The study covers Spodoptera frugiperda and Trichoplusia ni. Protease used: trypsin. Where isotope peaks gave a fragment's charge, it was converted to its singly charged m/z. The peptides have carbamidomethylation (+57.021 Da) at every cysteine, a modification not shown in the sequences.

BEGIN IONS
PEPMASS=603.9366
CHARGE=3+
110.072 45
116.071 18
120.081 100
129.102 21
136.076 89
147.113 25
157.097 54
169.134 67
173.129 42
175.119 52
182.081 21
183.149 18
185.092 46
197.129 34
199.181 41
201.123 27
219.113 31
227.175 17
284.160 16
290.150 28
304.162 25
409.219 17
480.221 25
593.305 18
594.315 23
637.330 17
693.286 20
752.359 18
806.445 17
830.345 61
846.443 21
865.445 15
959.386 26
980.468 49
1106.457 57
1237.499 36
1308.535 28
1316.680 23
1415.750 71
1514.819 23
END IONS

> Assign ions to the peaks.
110.07 imm(H); 120.08 imm(F); 157.10 a2; 169.13 int. PV-CO; 175.12 y1; 185.09 b2; 197.13 int. PV; 219.11 int. FA; 284.16 b3; 290.15 int. FAA; 304.16 y2; 693.29 y5; 830.35 y6; 959.39 y7; 1106.46 y8; 1237.50 y9; 1308.54 y10

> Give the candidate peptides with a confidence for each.
#1 SPVFAAMFEHEMEER: 99%

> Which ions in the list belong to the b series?
b2 and b3.

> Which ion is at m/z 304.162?
Peak at m/z 304.162, assigned y2: the last 2 residues (ER), charge 1+.

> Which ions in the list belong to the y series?
y1, y2, y5, y6, y7, y8, y9 and y10.